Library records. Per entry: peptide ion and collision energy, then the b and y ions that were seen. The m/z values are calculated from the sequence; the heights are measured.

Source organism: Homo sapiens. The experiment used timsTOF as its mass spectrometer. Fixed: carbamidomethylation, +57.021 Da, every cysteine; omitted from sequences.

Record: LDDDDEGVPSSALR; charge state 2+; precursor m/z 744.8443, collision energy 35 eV
[229.118,20%] b2
[288.203,23%] y2
[344.145,18%] b3
[359.240,13%] y3
[459.172,33%] b4
[574.199,12%] b5
[630.357,100%] y6
[703.242,24%] b6
[729.425,14%] y7
[760.263,37%] b7
[786.447,21%] y8
[859.332,47%] b8
[915.489,9%] y9
[1030.516,15%] y10
[1043.416,23%] b10
[1145.543,11%] y11
[1260.570,8%] y12
[1314.570,16%] b13
[1375.597,8%] y13

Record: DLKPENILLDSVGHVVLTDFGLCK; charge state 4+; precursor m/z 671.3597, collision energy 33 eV
[307.143,77%] y2
[349.179,70%] b6^2
[405.721,77%] b7^2
[477.242,40%] y8^2
[477.249,54%] y4
[576.319,63%] b10^2
[624.317,75%] y5
[673.350,37%] y12^2
[697.352,37%] b6
[739.344,21%] y6
[766.409,36%] b14^2
[810.436,47%] b7
[823.914,31%] y15^2
[840.392,46%] y7
[865.478,74%] b16^2
[880.456,100%] y16^2
[923.520,34%] b8
[936.998,19%] y17^2
[953.476,40%] y8
[1052.545,23%] y9

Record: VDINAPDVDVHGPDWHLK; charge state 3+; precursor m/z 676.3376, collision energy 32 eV
[260.197,24%] y2
[328.187,49%] b3
[397.256,45%] y3
[442.230,43%] b4
[495.251,21%] y8^2
[513.267,27%] b5
[544.785,26%] y9^2
[583.335,23%] y4
[602.299,13%] y10^2
[651.833,23%] y11^2
[698.362,22%] y5
[709.347,35%] y12^2
[757.873,100%] y13^2
[793.392,38%] y14^2
[795.415,27%] y6
[850.413,39%] y15^2
[852.436,20%] y7
[906.955,39%] y16^2
[964.469,40%] y17^2
[989.495,18%] y8
[1088.564,27%] y9
[1203.591,15%] y10
[1417.686,12%] y12
[1514.739,11%] y13

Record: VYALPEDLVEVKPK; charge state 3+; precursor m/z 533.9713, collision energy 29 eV
[244.166,36%] y2
[263.139,34%] b2
[334.176,43%] b3
[350.224,56%] y6^2
[471.329,21%] y4
[577.327,100%] y10^2
[600.372,36%] y5
[633.869,41%] y11^2
[669.387,48%] y12^2
[699.440,30%] y6
[750.919,64%] y13^2
[788.383,36%] b7
[812.524,26%] y7
[901.467,65%] b8
[927.551,48%] y8
[1056.594,80%] y9
[1153.646,35%] y10

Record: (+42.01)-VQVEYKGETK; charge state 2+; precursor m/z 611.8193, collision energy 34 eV
[270.145,76%] b2
[369.213,66%] b3
[434.225,48%] y4
[498.256,71%] b4
[562.320,100%] y5
[725.383,31%] y6
[854.425,35%] y7
[953.494,69%] y8
[975.478,48%] b8
[1081.552,27%] y9